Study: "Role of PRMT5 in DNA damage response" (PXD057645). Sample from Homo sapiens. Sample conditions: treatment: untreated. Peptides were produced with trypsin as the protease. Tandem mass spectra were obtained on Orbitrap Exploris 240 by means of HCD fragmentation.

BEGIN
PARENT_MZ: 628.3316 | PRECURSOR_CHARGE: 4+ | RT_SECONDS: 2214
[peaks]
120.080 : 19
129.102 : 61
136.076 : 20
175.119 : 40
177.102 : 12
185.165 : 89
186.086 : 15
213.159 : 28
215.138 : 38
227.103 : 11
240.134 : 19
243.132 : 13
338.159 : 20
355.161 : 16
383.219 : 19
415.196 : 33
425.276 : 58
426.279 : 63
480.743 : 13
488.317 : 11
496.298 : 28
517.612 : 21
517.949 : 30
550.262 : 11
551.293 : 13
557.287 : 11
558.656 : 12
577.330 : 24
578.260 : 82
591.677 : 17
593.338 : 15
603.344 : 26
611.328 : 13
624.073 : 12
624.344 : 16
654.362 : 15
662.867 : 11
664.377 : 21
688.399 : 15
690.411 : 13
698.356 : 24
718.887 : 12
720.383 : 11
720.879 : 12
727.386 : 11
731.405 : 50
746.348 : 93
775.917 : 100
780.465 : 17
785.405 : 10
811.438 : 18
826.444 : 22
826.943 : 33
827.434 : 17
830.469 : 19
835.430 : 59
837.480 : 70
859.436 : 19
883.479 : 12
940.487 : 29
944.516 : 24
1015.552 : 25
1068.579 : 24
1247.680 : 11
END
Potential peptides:
* [+26.0157]-PYQYPALTPEQKKELSDIAHR | good
PTMs: an acetaldehyde adduct on the N-terminus; Theoretical neutral mass: 2509.2965 Da; Bond coverage: 15 of 20; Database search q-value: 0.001; Order taken from the database: P1-Q3, P5-A6, Q11-K12, A19-H20
Fragment matches: 775.917 (y13²⁺); 746.348 (b6); 578.260 (b4); 175.119 (y1); 415.196 (b3); 826.943 (y14²⁺ 13C); 517.949 (y13³⁺ 13C); 940.487 (y8); 496.298 (y4); 1068.579 (y9); 698.356 (y6); 826.444 (y14²⁺); 517.612 (y13³⁺); 136.076 (imm(Y)); 383.219 (y3); 859.436 (b7); 811.438 (y7); 355.161 (internal PEQ); 654.362 (y11-NH3²⁺); 611.328 (y5); 551.293 (y14³⁺); 624.073 (precursor-NH3⁴⁺); 718.887 (y12-NH3²⁺); 727.386 (y12²⁺); 550.262 (a4); 662.867 (y11²⁺)